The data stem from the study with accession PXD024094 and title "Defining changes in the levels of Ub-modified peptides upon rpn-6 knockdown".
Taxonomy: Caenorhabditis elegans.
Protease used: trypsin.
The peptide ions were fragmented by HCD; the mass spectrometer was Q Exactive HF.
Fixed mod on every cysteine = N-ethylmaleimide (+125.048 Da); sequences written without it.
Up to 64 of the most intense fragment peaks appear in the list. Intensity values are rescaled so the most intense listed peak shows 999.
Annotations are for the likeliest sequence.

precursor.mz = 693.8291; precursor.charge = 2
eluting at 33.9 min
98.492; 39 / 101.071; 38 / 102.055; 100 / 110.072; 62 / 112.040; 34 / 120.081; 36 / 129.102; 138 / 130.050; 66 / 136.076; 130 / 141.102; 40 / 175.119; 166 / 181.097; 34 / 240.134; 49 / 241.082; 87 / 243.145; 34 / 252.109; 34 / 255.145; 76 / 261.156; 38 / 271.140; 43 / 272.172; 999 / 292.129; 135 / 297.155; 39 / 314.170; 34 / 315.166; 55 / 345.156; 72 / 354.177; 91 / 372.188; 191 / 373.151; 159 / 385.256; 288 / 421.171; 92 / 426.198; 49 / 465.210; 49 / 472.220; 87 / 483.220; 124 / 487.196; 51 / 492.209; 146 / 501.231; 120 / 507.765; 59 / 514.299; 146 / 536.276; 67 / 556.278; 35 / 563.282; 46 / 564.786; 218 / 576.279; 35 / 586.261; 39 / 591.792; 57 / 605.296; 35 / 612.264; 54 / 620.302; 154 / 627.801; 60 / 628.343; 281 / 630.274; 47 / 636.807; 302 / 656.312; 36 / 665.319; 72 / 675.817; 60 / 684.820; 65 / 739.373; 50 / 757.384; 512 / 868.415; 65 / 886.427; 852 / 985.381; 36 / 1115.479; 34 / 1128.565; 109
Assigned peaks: 175.119 -> y1; 272.172 -> y2; 385.256 -> y3; 514.299 -> y4; 628.343 -> y5; 757.384 -> y6; 886.427 -> y7; 1128.565 -> y8; 564.786 -> y8²⁺; 130.050 -> b1; 501.231 -> b3; 630.274 -> b4; 1115.479 -> b8; 255.145 -> y2-NH3; 739.373 -> y6-H2O; 868.415 -> y7-H2O; 556.278 -> y8-NH3²⁺; 620.302 -> y9-H2O²⁺; 241.082 -> b2-H2O; 483.220 -> b3-H2O; 612.264 -> b4-H2O; 985.381 -> b7-NH3; 102.055 -> a1; 684.820 -> parent-H2O²⁺; 354.177 -> EK[GG]-H2O internal; 372.188 -> EK[GG] internal
Sequence: [Acetyl]-SEK[GG]EENELPR [0.99]
Modified residues: acetylation on the N-terminus and a diglycine remnant of ubiquitin on K3
Precursor error: +1.0 ppm
Share of listed intensity explained: 66%
Cleavages seen: 9 of 9
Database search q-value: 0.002
Protein match: Major facilitator superfamily (MFS) profile domain-containing protein (mfsd-8.3, Q9N3G2)
Organism: Caenorhabditis elegans
Order not shown by the fragments: none